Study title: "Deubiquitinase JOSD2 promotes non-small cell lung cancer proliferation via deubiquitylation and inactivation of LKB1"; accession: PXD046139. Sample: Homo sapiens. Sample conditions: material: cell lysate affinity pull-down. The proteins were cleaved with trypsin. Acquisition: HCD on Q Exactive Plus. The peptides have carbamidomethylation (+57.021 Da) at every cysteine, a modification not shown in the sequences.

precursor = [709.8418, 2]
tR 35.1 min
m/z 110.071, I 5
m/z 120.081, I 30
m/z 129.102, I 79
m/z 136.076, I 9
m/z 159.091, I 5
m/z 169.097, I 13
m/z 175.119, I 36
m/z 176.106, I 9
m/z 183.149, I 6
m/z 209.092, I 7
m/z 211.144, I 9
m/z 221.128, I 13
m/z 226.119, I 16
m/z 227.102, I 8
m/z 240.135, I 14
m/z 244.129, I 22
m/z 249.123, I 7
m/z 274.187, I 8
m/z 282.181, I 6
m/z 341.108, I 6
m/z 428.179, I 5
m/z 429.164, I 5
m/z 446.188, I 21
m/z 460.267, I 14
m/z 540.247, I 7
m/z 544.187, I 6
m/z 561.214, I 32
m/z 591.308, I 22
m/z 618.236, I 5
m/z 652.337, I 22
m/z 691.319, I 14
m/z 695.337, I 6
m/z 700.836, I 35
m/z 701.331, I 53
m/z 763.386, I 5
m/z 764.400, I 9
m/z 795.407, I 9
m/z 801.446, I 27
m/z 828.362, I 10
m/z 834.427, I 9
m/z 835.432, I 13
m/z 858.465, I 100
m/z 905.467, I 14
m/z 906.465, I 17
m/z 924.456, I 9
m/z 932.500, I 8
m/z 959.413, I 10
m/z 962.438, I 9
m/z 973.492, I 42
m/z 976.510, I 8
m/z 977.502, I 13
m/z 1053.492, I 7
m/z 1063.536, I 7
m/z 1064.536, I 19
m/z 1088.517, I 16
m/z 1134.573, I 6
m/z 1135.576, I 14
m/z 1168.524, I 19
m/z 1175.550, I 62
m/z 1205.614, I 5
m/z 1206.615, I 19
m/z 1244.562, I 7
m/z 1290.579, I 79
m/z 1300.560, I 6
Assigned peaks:
175.12  y1 +R
274.19  y2 +V
460.27  y3 +W
591.31  y4 +M
801.45  y6 +PI
858.47  y7 +G
973.49  y8 +D
1088.52  y9 +D
1175.55  y10 +S
1290.58  y11 +D
244.13  b2 +KD
446.19  b4 +SD
561.21  b5 +D
618.24  b6 +G
959.41  b9 +PIM
1244.56  b11 +WV
226.12  b2-18
227.10  b2-17
428.18  b4-18
429.16  b4-17
544.19  b5-17
700.84  p-18(2+)
701.33  p-17(2+)
183.15  int. PI-28
211.14  int. PI
159.09  immonium W
Peptide call: KDSDDGPIMWVR
Confidence: firm
Alternatives: n/a
Modified residues: none
Calculated monoisotopic mass: 1417.6660 Da
Error: +2.1 ppm
Explained intensity: 58%